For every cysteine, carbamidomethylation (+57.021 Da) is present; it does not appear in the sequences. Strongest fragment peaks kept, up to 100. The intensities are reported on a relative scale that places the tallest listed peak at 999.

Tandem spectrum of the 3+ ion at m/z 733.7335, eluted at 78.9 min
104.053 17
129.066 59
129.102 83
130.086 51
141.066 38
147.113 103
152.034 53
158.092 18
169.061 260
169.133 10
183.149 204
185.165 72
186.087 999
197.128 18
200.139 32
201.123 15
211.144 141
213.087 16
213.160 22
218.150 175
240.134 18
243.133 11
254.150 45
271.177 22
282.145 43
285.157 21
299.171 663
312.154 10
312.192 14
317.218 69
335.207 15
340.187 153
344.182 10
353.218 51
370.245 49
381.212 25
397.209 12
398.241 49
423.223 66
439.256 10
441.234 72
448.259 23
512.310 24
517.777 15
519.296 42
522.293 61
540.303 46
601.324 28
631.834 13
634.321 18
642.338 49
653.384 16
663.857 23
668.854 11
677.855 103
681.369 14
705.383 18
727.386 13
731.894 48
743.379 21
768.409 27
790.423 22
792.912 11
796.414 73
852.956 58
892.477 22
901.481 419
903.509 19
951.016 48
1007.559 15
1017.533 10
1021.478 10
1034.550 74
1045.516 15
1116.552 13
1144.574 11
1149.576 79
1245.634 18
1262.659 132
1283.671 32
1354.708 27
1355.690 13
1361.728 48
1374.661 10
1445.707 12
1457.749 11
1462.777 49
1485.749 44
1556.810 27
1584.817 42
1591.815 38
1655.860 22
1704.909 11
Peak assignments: M immonium 104.053, y1-H2O 129.102, y1-NH3 130.086, y1 147.113, a2 158.092, b2-NH3 169.061, int. VP-CO 169.133, int. PL-CO 183.149, int. LV-CO 185.165, b2 186.087, int. VP 197.128, y2-H2O 200.139, y2-NH3 201.123, int. PL 211.144, int. LV 213.160, y2 218.150, int. LE 243.133, a3 271.177, b3-NH3 282.145, b3 299.171, y3 317.218, int. PLE 340.187, int. LET 344.182, a4 370.245, b4-NH3 381.212, b4 398.241, int. VPLE 439.256, int. PLET 441.234, y4 448.259, y9++ 517.777, y5 519.296, int. PLETV 540.303, y11++ 631.834, y6 634.321, int. PLETVL 653.384, y12++ 681.369, y13++ 731.894, y7 790.423, y14++ 796.414, y15++ 852.956, y16-H2O++ 892.477, y16++ 901.481, y8 903.509, y17++ 951.016, y18++ 1007.559, y9 1034.550, y10 1149.576, y11-NH3 1245.634, y11 1262.659, y12 1361.728, y13 1462.777, y14 1591.815, y15 1704.909
Possible identities:
1. GQLVPLETVLDMLRDAMVAK: 0.99
Calculated mass: 2198.1803 Da | Mass error: -0.7 ppm | Share of listed intensity explained: 81% | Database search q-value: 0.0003 | Source protein: Adenylate kinase isoenzyme 1 (AK1, P00568) | Residues: 64-83 | Neutral mass: 2198.179 Da

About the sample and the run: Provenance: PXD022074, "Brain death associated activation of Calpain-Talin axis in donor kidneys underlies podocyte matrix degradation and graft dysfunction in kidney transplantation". Sample origin: Homo sapiens. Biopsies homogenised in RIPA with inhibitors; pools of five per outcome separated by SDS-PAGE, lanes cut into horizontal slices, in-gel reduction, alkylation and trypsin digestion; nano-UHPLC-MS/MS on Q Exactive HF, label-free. The sample: run type: fraction series; material: kidney cortex biopsy, pooled; fraction: gel slice 20. Peptides were generated by digestion with trypsin. Mass spectrometer used: Q Exactive HF.